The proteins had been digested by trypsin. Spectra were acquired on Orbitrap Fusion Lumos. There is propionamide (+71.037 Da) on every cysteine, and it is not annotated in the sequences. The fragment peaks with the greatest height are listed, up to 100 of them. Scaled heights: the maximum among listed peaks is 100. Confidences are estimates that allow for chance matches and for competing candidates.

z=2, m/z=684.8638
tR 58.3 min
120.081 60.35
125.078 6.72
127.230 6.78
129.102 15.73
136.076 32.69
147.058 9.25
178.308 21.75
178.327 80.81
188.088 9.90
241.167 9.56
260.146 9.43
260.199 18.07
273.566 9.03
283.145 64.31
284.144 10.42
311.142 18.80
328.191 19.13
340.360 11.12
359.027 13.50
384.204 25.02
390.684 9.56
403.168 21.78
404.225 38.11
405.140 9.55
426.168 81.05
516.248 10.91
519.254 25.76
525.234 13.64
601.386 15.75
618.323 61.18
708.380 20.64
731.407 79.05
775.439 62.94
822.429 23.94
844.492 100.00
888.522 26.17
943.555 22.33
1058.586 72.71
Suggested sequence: FYDVLLVDTAGR
Probability: 99%
Not ruled out: none found
Mods: none; Theoretical neutral mass: 1367.7085 Da; Mass error: +3.3 ppm; Bonds covered: 7 of 11; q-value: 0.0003; Observed mass: 1367.713 Da
Fragment annotation: 120.081 is F immonium, 136.076 is Y immonium, 283.145 is a2, 311.142 is b2, 328.191 is int(DVL), 404.225 is y4, 426.168 is b3, 519.254 is y5, 525.234 is b4, 618.323 is y6, 731.407 is y7, 844.492 is y8, 943.555 is y9, 1058.586 is y10
Probable co-eluting peptide: VFHPNINSNGSICLDILK, 3+, precursor 685.70. Ions: 260.199 is y2, 384.204 is b3, 775.439 is y6, 822.429 is b7, 888.522 is y7